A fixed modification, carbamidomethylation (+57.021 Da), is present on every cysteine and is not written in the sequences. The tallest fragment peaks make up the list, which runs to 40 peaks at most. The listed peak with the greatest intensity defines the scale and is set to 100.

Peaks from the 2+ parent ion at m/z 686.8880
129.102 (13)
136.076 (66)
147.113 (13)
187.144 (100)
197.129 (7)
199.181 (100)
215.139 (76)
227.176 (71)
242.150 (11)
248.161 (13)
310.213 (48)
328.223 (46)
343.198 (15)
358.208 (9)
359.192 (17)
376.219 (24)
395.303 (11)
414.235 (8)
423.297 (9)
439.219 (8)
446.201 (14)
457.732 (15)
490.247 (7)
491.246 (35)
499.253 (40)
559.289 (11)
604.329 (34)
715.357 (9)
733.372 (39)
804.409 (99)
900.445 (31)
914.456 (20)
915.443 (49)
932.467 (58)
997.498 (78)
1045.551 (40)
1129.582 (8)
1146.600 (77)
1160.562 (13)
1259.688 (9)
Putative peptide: ILTLQAELDQTK (high, 99%)
Chemical formula: C60H105N15O21
Explained intensity: 66%
Residues whose order the peaks leave open: none
Peaks accounted for:
129.102 (13) <y1-H2O+>
136.076 (66) <unassigned>
147.113 (13) <y1+>
187.144 (100) <unassigned>
197.129 (7) <unassigned>
199.181 (100) <a2+>
215.139 (76) <unassigned>
227.176 (71) <b2+>
242.150 (11) <LQ internal>
248.161 (13) <y2+>
310.213 (48) <b3-H2O+>
328.223 (46) <b3+>
343.198 (15) <TLQ internal>
358.208 (9) <y3-H2O+>
359.192 (17) <y3-NH3+>
376.219 (24) <y3+>
395.303 (11) <unassigned>
414.235 (8) <TLQA internal>
423.297 (9) <b4-H2O+>
439.219 (8) <unassigned>
446.201 (14) <unassigned>
457.732 (15) <y8-H2O++>
490.247 (7) <unassigned>
491.246 (35) <y4+>
499.253 (40) <unassigned>
559.289 (11) <unassigned>
604.329 (34) <y5+>
715.357 (9) <y6-H2O+>
733.372 (39) <y6+>
804.409 (99) <y7+>
900.445 (31) <unassigned>
914.456 (20) <y8-H2O+>
915.443 (49) <y8-NH3+>
932.467 (58) <y8+>
997.498 (78) <unassigned>
1045.551 (40) <y9+>
1129.582 (8) <y10-NH3+>
1146.600 (77) <y10+>
1160.562 (13) <unassigned>
1259.688 (9) <y11+>
Probably co-isolated: TLYPGSGFIYEK (2+), giving b2+ 215.14, y3+ 439.22, y8+ 900.45, y9+ 997.50, y10+ 1160.56

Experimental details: Protein cleavage by trypsin. Instrument: Orbitrap Exploris 480; fragmentation: HCD.